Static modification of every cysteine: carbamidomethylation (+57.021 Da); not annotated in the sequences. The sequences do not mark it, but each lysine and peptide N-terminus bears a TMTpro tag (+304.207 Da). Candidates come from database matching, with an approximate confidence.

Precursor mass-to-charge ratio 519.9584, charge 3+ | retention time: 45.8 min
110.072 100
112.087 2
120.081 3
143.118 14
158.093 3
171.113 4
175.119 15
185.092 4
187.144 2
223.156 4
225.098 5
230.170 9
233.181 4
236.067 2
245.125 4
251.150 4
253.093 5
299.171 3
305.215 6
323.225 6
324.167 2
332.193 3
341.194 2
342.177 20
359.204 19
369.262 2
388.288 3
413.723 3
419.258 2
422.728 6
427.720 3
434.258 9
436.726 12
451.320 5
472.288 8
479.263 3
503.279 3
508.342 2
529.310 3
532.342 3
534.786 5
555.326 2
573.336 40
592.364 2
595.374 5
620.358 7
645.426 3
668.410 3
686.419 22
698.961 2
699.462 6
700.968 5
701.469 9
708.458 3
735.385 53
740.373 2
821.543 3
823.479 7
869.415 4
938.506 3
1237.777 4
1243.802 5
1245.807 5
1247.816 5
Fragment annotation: 175.119: y1, 359.204: y3, 472.288: y4, 573.336: y5, 686.419: y6, 823.479: y7, 938.506: y8, 434.258: b1, 620.358: b3, 735.385: b4, 436.726: b5^2, 158.093: y1-NH3, 245.125: y2-NH3, 341.194: y3-H2O, 342.177: y3-NH3, 555.326: y5-H2O, 668.410: y6-H2O, 503.279: b2-H2O, 427.720: b5-H2O^2, 534.786: b7-H2O^2, 592.364: a3, 185.092: int. PS, 223.156: int. HL-CO, 225.098: int. DH-CO, 251.150: int. HL, 253.093: int. DH, 110.072: imm H, 112.087: imm R-NH3, 305.215: intact tag
Putative peptide: ESVDHLTIPSR, probability 99%
Calculated mass: 1556.8483 Da | Error: +3.2 ppm | Bonds covered: 8 of 10 | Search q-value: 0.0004 | Precursor neutral mass: 1556.853 Da

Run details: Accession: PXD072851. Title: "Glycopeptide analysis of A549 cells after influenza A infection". Sample details: organism: Homo sapiens; influenza A virus; strain: A549; material: cells; fraction: F13. Digestion: trypsin. Ions fragmented via HCD.